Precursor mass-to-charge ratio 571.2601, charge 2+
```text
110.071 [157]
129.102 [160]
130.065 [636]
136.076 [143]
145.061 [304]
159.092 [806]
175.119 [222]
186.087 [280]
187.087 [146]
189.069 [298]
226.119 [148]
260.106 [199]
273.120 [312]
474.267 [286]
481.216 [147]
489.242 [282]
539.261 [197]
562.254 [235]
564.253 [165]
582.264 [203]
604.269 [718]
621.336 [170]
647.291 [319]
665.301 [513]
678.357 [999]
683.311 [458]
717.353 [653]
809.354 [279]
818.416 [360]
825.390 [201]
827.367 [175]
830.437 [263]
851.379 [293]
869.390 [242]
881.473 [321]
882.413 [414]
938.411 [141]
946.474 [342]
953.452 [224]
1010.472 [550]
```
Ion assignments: 175.119 is y1; 474.267 is y4; 621.336 is y5; 678.357 is y6; 825.390 is y7; 882.413 is y8; 953.452 is y9; 1010.472 is y10; 189.069 is b2; 260.106 is b3; 818.416 is y8-CH4SO; 946.474 is y10-CH4SO; 539.261 is prec-CH4SO^2; 562.254 is prec-H2O^2; 186.087 is int. GAG
Best hit: MGAGM[Oxidation]GFGLER [firm, 99%]
Precursor error: +0.0 ppm
Bond coverage: 8 of 10
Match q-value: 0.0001
Source protein: Heterogeneous nuclear ribonucleoprotein M (HNRNPM, P52272)
Neutral mass: 1140.506 Da
Stretches of unproven order: G8-E10
Likely co-fragmented peptide: DQTKPTPLILDEQGR/3 at m/z 570.97, with 489.242 is y4; 604.269 is y5; 717.353 is y6; 830.437 is y7; 881.473 is b8

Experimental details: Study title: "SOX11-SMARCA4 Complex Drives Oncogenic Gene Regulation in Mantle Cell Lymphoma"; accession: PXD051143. The biological source of the sample is Homo sapiens. Conditions of this sample: strain: JVM2; material: nuclear protein extract; genotype: BioID2 only (control); treatment: doxycycline 0.1 ug/mL and biotin 50 uM; time: 24 h; extract: streptavidin pull-down of biotinylated proteins. Enzyme used for proteolysis: trypsin. Tandem mass spectra were obtained on Orbitrap Fusion Lumos by means of HCD fragmentation.